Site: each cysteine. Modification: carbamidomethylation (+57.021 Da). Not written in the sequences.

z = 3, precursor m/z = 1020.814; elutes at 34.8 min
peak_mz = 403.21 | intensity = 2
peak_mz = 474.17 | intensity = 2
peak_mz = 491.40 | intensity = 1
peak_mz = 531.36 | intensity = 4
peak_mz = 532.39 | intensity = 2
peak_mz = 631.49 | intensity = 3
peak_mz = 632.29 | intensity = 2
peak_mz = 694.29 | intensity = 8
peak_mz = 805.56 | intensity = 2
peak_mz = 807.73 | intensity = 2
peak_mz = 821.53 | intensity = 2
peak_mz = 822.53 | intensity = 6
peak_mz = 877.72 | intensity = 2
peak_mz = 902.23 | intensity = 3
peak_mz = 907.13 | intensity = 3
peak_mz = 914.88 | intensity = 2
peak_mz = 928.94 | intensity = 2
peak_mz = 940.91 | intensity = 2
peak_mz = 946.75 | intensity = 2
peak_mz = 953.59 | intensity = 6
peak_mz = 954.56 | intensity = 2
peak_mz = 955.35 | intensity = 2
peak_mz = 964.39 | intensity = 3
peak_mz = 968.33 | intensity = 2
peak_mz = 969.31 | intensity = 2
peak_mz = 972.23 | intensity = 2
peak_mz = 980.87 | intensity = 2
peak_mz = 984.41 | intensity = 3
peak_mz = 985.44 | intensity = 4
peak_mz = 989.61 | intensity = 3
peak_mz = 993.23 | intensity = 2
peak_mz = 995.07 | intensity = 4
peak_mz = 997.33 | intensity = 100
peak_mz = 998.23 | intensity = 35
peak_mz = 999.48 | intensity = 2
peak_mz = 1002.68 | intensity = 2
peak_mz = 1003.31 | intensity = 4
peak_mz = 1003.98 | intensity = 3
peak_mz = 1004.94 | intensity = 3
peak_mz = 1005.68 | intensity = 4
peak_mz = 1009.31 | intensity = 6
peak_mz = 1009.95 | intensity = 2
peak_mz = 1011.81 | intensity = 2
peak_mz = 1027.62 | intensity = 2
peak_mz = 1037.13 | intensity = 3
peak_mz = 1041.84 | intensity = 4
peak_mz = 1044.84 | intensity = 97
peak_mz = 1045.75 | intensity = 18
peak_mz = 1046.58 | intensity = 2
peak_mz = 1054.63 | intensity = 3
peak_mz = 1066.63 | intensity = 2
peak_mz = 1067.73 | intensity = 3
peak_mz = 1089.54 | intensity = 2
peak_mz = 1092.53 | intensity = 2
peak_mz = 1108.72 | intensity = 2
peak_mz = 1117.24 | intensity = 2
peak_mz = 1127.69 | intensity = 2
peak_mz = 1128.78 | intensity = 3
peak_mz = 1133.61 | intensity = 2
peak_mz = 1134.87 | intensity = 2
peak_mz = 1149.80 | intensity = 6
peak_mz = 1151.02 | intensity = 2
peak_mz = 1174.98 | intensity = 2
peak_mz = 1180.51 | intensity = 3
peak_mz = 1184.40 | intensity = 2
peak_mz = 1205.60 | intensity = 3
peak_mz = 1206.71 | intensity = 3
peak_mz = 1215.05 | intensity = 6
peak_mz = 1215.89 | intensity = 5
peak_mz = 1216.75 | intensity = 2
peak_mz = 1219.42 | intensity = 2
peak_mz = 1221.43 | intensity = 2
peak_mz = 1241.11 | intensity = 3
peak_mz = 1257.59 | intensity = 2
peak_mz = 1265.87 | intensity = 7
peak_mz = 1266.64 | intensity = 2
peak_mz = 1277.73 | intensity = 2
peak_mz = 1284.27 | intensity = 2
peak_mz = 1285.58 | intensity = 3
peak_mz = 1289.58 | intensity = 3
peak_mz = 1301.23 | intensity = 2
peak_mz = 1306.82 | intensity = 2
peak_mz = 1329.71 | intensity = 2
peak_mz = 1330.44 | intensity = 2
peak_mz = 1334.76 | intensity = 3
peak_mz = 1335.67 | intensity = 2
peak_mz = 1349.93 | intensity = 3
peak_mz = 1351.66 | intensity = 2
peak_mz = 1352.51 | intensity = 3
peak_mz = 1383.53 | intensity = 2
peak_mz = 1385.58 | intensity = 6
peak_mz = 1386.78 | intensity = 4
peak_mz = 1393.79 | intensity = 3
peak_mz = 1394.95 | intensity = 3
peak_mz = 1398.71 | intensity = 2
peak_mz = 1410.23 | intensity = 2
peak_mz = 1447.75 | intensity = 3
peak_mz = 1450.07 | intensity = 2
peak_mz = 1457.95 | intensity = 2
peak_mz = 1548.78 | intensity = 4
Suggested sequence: QMVENFSQQIELTNSNMIMQYGAGAQK, probability 90%
Elemental formula: C129H206N36O44S3
Intensity explained: 10%
Backbone bonds with an ion: 12 of 26
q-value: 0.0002
Observed mass: 3059.420 Da
Order taken from the database: Q1-Q8, S15-M17, Q20-Y21, G22-A25, Q26-K27
Interpreted peaks:
  531.36 y6
  822.53 y8
  953.59 y9
  1066.63 y10
  1398.71 y13
  964.39 b8
  1092.53 b9
  1205.60 b10
  1334.76 b11
  1447.75 b12
  1548.78 b13
  1054.63 b18^2+
  1393.79 b25^2+
  532.39 y6 isotope
  954.56 y9 isotope
  1206.71 b10 isotope
  1335.67 b11 isotope

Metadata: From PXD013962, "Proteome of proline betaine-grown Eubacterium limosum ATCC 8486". The material is from Eubacterium limosum. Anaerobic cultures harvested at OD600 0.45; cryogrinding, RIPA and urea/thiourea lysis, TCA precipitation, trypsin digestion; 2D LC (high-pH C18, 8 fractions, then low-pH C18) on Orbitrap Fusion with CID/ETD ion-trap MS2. The sample: strain: ATCC 8486; material: cells; medium: defined medium with 50 mM proline betaine; treatment: growth substrate proline betaine. The protease here was trypsin. MS instrument: Orbitrap Fusion. The fragment scans are low resolution (about ±0.5 m/z).